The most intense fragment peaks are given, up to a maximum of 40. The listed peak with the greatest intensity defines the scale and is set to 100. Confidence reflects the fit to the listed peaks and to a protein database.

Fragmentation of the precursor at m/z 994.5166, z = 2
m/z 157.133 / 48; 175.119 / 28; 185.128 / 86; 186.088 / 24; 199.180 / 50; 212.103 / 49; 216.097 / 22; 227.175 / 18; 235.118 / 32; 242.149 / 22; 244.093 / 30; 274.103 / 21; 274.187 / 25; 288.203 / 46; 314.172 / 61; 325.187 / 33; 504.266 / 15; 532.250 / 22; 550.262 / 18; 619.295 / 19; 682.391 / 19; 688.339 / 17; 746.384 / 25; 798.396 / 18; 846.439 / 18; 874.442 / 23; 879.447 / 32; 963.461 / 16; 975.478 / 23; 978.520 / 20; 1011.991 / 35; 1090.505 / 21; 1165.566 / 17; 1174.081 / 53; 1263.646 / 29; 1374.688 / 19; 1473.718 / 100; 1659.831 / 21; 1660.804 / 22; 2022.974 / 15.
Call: AIANVEQNGIVFLDEIDK
Probability: 0.90
Modifications: none
Formula: C88H142N22O30
Calculated monoisotopic mass: 1987.0262 Da
Precursor mass error: -3.8 ppm
Intensity explained: 18%
From protein: ATP-dependent protease ATPase subunit HslU (hslU, Q1LS58)
Species: Cupriavidus metallidurans
Ion assignments: y4 = 504.266; y5 = 619.295; y7 = 879.447; y8 = 978.520; b2 = 185.128; a2 = 157.133
Probable second peptide in the scan: LAEIQDQISDAMLSIPNLPHESVPTGKDETENVEVR (4+, m/z 994.50): y1 = 175.119; y2 = 274.187; b3 = 314.172; b7 = 798.396; y8 = 975.478; y9 = 1090.505; y13 = 1473.718; y18 = 2022.974

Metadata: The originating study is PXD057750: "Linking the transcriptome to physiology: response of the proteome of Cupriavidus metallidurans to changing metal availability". The sample was taken from Cupriavidus metallidurans CH34. Experimental condition: medium: Tris-buffered mineral salt medium with sodium gluconate. Protease used: trypsin. Instrument used: Orbitrap Exploris 480. Fragmentation used: HCD.